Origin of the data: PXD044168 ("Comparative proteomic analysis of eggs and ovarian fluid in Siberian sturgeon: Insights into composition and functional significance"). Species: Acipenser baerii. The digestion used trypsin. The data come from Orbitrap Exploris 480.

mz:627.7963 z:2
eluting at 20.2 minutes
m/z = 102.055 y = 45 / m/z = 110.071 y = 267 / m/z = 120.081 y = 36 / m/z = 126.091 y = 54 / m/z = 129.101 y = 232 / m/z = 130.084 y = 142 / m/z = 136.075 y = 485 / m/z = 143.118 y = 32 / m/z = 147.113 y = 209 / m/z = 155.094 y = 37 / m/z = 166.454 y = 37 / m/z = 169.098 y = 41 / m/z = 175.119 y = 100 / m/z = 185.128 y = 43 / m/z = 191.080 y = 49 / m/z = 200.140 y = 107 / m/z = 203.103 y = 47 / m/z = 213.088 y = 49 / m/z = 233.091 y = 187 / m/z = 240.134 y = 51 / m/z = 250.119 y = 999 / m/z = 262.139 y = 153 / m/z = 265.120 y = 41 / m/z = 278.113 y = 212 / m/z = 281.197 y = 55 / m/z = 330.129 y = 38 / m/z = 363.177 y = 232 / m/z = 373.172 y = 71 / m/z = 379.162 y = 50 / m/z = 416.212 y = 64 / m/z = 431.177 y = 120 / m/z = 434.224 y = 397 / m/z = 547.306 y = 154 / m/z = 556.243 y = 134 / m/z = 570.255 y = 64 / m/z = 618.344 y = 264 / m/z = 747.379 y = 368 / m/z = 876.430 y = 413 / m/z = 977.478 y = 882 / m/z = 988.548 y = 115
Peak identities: y1 147.113 | y2 262.139 | y4 434.224 | y5 547.306 | y6 618.344 | y8 876.430 | y9 977.478 | b2 278.113 | b3 379.162 | y1-H2O 129.101 | y1-NH3 130.084 | y4-H2O 416.212 | a2 250.119 | internal AI 185.128 | internal YT 265.120 | internal EEA 330.129 | internal TEEA 431.177 | immonium E 102.055 | immonium Y 136.075
Peptide call: NYTEEAIATDK (99%)
Modifications: none
Formula: C53H83N13O22
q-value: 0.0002
Stretches of unproven order: N1-Y2, A8-T9